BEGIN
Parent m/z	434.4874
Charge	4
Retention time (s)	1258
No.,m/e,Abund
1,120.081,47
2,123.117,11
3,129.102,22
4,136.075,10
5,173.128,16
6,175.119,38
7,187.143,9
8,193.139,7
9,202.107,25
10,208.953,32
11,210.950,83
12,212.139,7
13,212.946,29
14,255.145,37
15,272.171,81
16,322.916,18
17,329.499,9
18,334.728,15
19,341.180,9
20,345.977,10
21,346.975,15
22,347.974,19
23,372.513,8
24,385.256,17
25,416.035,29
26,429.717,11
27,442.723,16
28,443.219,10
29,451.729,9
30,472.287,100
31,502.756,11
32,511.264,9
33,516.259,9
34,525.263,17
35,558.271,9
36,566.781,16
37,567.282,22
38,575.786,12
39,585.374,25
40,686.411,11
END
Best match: KDTYRHTFTLSLPR (confidence 0.99)
Modified residues: none
Chemical formula: C78H123N23O22
Monoisotopic mass: 1733.9213 Da
Matched intensity: 54%
Cleavages seen: 7 of 13
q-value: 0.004
Taxon: Homo sapiens
Matched peaks:
* 120.08 = imm(F)
* 136.08 = imm(Y)
* 175.12 = y(1)
* 255.15 = y(2)-NH3
* 272.17 = y(2)
* 385.26 = y(3)
* 442.72 = b(7)-H2O++
* 443.22 = b(7)-NH3++
* 451.73 = b(7)++
* 472.29 = y(4)
* 516.26 = b(8)-H2O++
* 525.26 = b(8)++
* 566.78 = b(9)-H2O++
* 567.28 = b(9)-H2O++ 13C
* 575.79 = b(9)++
* 585.37 = y(5)
* 686.41 = y(6)

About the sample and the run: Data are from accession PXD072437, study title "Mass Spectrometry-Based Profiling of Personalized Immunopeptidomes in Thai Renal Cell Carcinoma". This sample is of Homo sapiens origin. Recorded for this sample: material: kidney tumour tissue; clinical group: renal cell carcinoma; extract: HLA class I immunopeptides (W6/32 immunoprecipitation); fraction: 4. The peptides were measured without protease digestion. Instrument | Q Exactive HF.